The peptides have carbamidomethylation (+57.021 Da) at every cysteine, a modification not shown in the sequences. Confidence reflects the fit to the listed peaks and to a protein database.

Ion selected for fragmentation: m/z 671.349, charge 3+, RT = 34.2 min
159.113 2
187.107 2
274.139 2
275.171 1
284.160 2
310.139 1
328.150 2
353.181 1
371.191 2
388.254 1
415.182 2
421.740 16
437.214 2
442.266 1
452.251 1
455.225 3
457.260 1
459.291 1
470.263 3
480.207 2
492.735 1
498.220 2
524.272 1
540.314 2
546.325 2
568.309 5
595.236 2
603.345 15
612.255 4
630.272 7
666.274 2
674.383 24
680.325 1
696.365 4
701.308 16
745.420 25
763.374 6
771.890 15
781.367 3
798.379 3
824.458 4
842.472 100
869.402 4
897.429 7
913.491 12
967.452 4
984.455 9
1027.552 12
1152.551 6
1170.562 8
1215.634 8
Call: SVSPVPTESTNAPAAGSAIQK
Certainty: 99%
Calculated mass: 2011.0222 Da; Matched intensity: 77%; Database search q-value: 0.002; Protein match: Nucleic acid binding protein (LOC102601596, M1CKN2); Position in protein: 86-106; Species: Solanum tuberosum; Cleavage: one end was not made by the enzyme; Stretches of unproven order: S1-V2, P6-E8, S9-T10, Q20-K21
Fragment assignments:
mz,ion
842.472,y9
745.420,y8
674.383,y7
421.740,y9++
771.890,y16++
603.345,y6
1027.552,y11
1215.634,y13
1170.562,b12
630.272,int(PTESTN)
1152.551,b12-H2O
763.374,y16-NH3++
824.458,y9-H2O
455.225,int(PAAGSA)
470.263,b5
284.160,int(VSP)
546.325,y5
159.113,a2
274.139,b3
328.150,int(PTE)
187.107,b2
415.182,int(PTES)
371.191,b4
388.254,y3
459.291,y4
310.139,int(PTE-H2O)
442.266,y4-NH3
452.251,b5-H2O
275.171,y2
524.272,int(PVPTE)
353.181,b4-H2O
457.260,y10++

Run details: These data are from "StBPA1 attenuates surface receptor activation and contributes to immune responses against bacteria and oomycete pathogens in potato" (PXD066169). Source organism: Solanum tuberosum. The sample: material: recombinant protein (GST-StBPA) in vitro kinase reaction; treatment: MBP-StBAK1 kinase domain. Proteins were subjected to digestion with trypsin. For these measurements the instrument was Q Exactive.